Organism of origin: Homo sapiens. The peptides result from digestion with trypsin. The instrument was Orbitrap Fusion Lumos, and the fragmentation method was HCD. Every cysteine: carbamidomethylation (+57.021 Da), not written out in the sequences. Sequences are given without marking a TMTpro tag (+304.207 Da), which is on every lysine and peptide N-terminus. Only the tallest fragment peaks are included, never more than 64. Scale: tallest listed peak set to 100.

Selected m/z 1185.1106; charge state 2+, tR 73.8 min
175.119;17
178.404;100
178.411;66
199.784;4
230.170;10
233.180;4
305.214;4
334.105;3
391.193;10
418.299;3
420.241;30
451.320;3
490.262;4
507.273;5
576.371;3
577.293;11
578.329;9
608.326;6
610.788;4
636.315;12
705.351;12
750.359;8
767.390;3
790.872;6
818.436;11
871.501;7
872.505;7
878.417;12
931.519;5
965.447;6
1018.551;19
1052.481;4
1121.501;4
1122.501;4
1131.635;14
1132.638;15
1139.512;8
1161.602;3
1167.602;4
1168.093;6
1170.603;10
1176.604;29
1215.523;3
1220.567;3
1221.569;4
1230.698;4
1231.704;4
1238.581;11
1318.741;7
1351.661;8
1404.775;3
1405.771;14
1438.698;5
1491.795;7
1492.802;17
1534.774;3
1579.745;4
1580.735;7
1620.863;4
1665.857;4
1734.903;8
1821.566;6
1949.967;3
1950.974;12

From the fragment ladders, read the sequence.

Neutral mass 2368.207 Da (precursor m/z 1185.1106, 2+).

y fragments, read from the C-terminus, starting with one water and one proton (19.018):
y1 175.119: +156.101 = R
y3 391.193: +216.074 = a gap, perhaps D + T, or E + S
y4 490.262: +99.069 = V
y5 577.293: +87.031 = S
y6 705.351: +128.058 = Q
y7 818.436: +113.085 = L/I
y8 931.519: +113.083 = L/I
y9 1018.551: +87.032 = S
y10 1131.635: +113.084 = L/I
y11 1230.698: +99.063 = V
y13 1404.775: +174.077 = a gap consistent with S + S
y14 1491.795: +87.020 = S
y 1949.967: +458.172 = an open gap
Interval from the last y ion to the full peptide (MH+): 419.25 = D with the terminal +304.21

Reading from the N-terminal end, the b series starts at a proton (1.007):
b1 420.241: +419.234 = D with the terminal +304.21
b2 507.273: +87.032 = S
b3 636.315: +129.042 = E
b4 750.359: +114.044 = N
b5 878.417: +128.058 = Q
b6 965.447: +87.030 = S
b7 1052.481: +87.034 = S
b8 1139.512: +87.031 = S
b9 1238.581: +99.069 = V
b10 1351.661: +113.080 = L/I
b11 1438.698: +87.037 = S

Result: DSENQSSSVLSLLQSV[gap 216.074]R, incomplete where a mass is shown. L = Leu or Ile.

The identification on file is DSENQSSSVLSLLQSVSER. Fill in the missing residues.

Gap 216.074 -> SE (216.075)
Total: 2368.204 Da calculated, 2368.207 Da from the precursor.

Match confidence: almost certain, 99%
Ion assignments: {"y1+": 175.119, "cleaved tag": 305.214, "y3+": 391.193, "b1+": 420.241, "y4+": 490.262, "b2+": 507.273, "y5+": 577.293, "a3+": 608.326, "b3+": 636.315, "y6+": 705.351, "b4+": 750.359, "y7+": 818.436, "b5+": 878.417, "y8+": 931.519, "b6+": 965.447, "y9+": 1018.551, "b7+": 1052.481, "b8-H2O+": 1121.501, "b8-H2O+ isotope": 1122.501, "y10+": 1131.635, "y10+ isotope": 1132.638, "b8+": 1139.512, "prec-NH3++": 1176.604, "b9-H2O+": 1220.567, "b9-H2O+ isotope": 1221.569, "y11+": 1230.698, "y11+ isotope": 1231.704, "b9+": 1238.581, "b10+": 1351.661, "y13+": 1404.775, "b11+": 1438.698, "y14+": 1491.795, "y18+": 1949.967}